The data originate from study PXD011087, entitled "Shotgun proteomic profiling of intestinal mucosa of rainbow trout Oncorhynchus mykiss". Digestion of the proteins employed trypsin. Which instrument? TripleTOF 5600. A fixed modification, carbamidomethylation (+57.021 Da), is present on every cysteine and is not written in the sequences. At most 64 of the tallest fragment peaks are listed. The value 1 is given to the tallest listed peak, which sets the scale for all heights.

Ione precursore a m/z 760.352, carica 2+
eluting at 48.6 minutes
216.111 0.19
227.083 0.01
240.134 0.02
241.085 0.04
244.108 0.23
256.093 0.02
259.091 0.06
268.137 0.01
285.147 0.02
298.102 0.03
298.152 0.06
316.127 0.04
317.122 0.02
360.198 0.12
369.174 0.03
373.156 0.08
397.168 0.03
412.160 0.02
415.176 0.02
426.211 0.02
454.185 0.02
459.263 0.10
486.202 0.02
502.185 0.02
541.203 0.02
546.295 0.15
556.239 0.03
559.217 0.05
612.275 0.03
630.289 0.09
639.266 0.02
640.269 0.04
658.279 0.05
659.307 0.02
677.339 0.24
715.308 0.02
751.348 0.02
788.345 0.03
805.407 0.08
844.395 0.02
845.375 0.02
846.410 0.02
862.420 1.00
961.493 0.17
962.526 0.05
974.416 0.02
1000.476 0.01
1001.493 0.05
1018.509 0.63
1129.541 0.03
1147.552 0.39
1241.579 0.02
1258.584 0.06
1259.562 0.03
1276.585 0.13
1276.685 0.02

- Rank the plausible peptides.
    GWEEGVGQMSVGQR: 0.99

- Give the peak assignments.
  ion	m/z
a2	216.111
b2	244.108
int(EE)	259.091
int(WE)	316.127
y3	360.198
b3	373.156
y4	459.263
b4	502.185
b5-H2O	541.203
y5	546.295
b5	559.217
y12-NH3²⁺	630.289
b6-H2O	640.269
b6	658.279
y6	677.339
b7	715.308
precursor-H2O²⁺	751.348
y7	805.407
y8-H2O	844.395
y8	862.420
y9	961.493
b9	974.416
y10-NH3	1001.493
y10	1018.509
y11-H2O	1129.541
y11	1147.552
y12-H2O	1258.584
y12-NH3	1259.562
y12	1276.585

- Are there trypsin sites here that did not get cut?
  It has none.

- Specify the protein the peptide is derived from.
  peptidylprolyl isomerase (fkb1b, A0A8C7Q071), residues 76 to 89 (other genes whose proteins hold it: 1).

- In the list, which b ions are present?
  b2, b3, b4, b5, b6, b7 and b9.